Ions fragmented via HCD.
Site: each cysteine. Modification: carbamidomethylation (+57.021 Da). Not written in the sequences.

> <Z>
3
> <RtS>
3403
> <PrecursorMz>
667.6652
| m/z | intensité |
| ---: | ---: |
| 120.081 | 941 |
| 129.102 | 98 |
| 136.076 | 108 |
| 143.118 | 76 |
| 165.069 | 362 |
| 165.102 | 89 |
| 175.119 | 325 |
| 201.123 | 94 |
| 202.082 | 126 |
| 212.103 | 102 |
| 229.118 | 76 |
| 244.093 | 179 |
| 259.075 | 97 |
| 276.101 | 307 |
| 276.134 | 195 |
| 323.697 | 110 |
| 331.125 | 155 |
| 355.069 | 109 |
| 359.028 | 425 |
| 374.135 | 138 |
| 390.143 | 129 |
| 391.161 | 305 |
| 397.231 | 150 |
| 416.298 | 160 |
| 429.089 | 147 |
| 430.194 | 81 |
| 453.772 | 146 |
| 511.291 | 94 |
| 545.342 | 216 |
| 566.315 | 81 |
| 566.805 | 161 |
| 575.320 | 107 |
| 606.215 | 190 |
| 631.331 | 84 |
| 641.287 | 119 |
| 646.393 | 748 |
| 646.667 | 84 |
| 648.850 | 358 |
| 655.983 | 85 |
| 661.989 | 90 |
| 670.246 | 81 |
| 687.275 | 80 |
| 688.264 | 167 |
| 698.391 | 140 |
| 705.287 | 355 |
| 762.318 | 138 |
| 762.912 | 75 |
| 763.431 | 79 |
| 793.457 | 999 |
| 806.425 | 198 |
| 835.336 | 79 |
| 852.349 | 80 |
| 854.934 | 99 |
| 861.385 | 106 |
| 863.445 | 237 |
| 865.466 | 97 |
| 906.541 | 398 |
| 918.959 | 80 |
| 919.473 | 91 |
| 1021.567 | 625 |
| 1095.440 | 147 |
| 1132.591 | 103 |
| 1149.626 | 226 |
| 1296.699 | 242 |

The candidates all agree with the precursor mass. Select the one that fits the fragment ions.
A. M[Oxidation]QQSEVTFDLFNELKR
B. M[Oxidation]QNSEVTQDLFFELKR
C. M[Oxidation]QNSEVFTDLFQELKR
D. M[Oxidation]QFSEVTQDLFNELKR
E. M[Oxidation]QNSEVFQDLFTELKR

Result: E, M[Oxidation]QNSEVFQDLFTELKR.

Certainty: confident
Assignments: 793.457 [y6], 120.081 [immonium F], 646.393 [y5], 1021.567 [y8], 906.541 [y7], 648.850 [y10²⁺], 705.287 [b6], 175.119 [y1], 276.101 [b2], 391.161 [int. FQD], 1296.699 [y10], 863.445 [y14²⁺], 1149.626 [y9], 545.342 [y4], 806.425 [y13²⁺], 276.134 [int. FQ], 606.215 [b5], 244.093 [int. QD], 688.264 [b6-NH3], 566.805 [y9-NH3²⁺], 416.298 [y3], 331.125 [int. NSE], 397.231 [y6²⁺], 1095.440 [b9], 453.772 [y7²⁺], 698.391 [y11²⁺], 390.143 [b3], 202.082 [int. NS], 641.287 [b6-CH4SO], 323.697 [y5²⁺], 575.320 [y9²⁺], 1132.591 [y9-NH3], 212.103 [b2-CH4SO], 854.934 [y14-NH3²⁺], 259.075 [b2-NH3], 201.123 [int. EV-CO], 511.291 [y8²⁺], 661.989 [precursor-NH3³⁺], 430.194 [int. NSEV], 566.315 [y9-H2O²⁺], 852.349 [b7], 687.275 [b6-H2O], 918.959 [y15-NH3²⁺], 835.336 [b7-NH3], 229.118 [int. EV], 762.912 [y12²⁺]